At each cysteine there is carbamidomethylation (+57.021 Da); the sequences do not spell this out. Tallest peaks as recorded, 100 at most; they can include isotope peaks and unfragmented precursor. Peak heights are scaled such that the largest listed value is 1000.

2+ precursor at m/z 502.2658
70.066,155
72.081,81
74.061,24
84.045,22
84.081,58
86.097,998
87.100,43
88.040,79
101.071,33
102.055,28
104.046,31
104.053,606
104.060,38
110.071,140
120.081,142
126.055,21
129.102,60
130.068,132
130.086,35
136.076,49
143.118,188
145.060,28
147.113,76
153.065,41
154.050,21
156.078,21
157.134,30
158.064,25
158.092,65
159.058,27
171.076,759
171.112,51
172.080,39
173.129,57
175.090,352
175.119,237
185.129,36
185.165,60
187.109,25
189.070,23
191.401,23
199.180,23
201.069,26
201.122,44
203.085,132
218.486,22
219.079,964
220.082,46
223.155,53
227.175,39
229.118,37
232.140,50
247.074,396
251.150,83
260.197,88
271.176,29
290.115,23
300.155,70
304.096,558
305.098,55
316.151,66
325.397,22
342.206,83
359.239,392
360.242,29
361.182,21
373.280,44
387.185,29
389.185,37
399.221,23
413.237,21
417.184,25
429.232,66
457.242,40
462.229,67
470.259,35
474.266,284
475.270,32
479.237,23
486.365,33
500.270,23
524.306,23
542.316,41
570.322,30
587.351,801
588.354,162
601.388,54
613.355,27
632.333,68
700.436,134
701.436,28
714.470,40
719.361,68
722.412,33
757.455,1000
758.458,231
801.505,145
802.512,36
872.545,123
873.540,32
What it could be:
#1 DMGILDAIR (confidence 0.99)
Mods: none | Mass error: +0.2 ppm | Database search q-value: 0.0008 | From protein: Hydrid cluster protein-associated redox disulfide domain protein (HMP0721_0946, E6MG13) | Residues: 8-16 | Neutral mass: 1002.517 Da
Assigned peaks: 86.097 -> imm(L/I) | 87.100 -> imm(L/I) M+1 | 88.040 -> a(1) | 104.053 -> imm(M) | 143.118 -> int GI-28 | 157.134 -> int AI-28 | 158.092 -> y(1)-17 | 171.112 -> int GI | 175.119 -> y(1) | 185.129 -> int AI | 189.070 -> int MG | 199.180 -> int IL-28 | 201.122 -> int LD-28 | 219.079 -> a(2) | 220.082 -> a(2) M+1 | 227.175 -> int IL | 229.118 -> int LD | 247.074 -> b(2) | 271.176 -> y(2)-17 | 300.155 -> int LDA | 304.096 -> b(3) | 305.098 -> b(3) M+1 | 342.206 -> y(6)-17^2 | 359.239 -> y(3) | 360.242 -> y(3) M+1 | 389.185 -> a(4) | 399.221 -> int GILD | 413.237 -> int ILDA | 417.184 -> b(4) | 457.242 -> y(4)-17 | 474.266 -> y(4) | 475.270 -> y(4) M+1 | 570.322 -> y(5)-17 | 587.351 -> y(5) | 588.354 -> y(5) M+1 | 700.436 -> y(6) | 701.436 -> y(6) M+1 | 757.455 -> y(7) | 758.458 -> y(7) M+1

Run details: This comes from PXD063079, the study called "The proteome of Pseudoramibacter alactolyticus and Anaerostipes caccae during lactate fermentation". Species in the dataset: Anaerostipes caccae and Pseudoramibacter alactolyticus. Enzyme: trypsin. The mass spectrometer used was Q Exactive, with HCD as the fragmentation method.